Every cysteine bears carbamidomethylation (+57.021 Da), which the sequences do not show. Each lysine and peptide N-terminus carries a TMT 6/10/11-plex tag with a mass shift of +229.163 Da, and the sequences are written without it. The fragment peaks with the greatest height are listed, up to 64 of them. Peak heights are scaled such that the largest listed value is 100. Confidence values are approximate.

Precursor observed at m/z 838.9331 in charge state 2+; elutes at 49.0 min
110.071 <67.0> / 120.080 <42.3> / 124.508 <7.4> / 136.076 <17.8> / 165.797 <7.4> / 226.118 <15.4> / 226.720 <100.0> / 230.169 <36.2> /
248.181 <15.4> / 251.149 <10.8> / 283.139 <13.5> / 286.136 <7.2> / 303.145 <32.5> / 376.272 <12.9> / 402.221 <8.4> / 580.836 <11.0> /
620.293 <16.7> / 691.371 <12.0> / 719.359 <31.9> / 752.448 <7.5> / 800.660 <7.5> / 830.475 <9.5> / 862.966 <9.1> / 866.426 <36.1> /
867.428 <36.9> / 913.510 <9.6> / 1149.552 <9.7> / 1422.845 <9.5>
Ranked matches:
- GDSMVFPQGLLHF (highly likely)
Modified residues: only the fixed ones
Monoisotopic mass: 1675.8595 Da
Intensity explained: 55%
Order not fixed by the main ion series: G1-D2, S3-M4, P7-L11, H12-F13
Annotated peaks: [(110.071, "H immonium"), (120.080, "F immonium"), (230.169, "tag ion"), (283.139, "int PQG"), (303.145, "y2"), (402.221, "b2"), (620.293, "b4"), (691.371, "a5"), (719.359, "b5"), (866.426, "b6"), (867.428, "b6 iso1")]

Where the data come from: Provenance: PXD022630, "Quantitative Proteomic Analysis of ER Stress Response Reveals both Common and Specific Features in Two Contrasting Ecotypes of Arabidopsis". This one is from Arabidopsis thaliana. Recorded for this sample: material: whole seedlings. The digest was prepared with trypsin. Instrument: Q Exactive (fragmentation by HCD).